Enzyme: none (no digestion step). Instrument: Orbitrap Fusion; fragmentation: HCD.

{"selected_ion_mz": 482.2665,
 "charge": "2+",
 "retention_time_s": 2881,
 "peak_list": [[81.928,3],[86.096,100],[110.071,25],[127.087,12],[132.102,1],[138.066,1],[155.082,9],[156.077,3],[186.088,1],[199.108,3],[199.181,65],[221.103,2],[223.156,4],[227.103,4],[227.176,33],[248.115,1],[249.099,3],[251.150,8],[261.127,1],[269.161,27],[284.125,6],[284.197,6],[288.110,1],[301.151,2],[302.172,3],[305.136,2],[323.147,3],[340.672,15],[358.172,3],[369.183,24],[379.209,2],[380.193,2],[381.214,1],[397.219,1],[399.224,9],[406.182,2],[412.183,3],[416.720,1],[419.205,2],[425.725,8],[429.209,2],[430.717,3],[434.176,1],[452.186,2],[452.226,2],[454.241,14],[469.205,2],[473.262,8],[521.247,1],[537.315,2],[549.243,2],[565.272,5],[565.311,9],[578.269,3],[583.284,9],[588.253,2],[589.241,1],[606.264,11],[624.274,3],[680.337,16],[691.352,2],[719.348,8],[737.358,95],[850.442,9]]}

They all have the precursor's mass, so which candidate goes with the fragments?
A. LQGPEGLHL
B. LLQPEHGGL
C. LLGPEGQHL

C. Count the b and y ions that match: 5 for A, 7 for B and 14 for C.

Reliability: 99%
Peak identities: immonium L/I at 86.096; immonium H at 110.071; internal-GP-CO at 127.087; y_1 at 132.102; internal-GP at 155.082; internal-GQ at 186.088; internal-PE-CO at 199.108; a_2 at 199.181; internal-PE at 227.103; b_2 at 227.176; y_2-H2O at 251.150; y_2 at 269.161; internal-GPE at 284.125; b_3 at 284.197; internal-GQH at 323.147; y_6 2+ at 340.672; y_7 2+ at 369.183; y_3-H2O at 379.209; y_3-NH3 at 380.193; y_3 at 397.219; internal-PEGQ at 412.183; b_8 2+ at 416.720; y_8 2+ at 425.725; internal-EGQH at 452.186; y_4 at 454.241; p-H2O 2+ at 473.262; internal-PEGQH at 549.243; y_5-H2O at 565.272; y_5 at 583.284; y_6 at 680.337; y_7-H2O at 719.348; y_7 at 737.358; y_8 at 850.442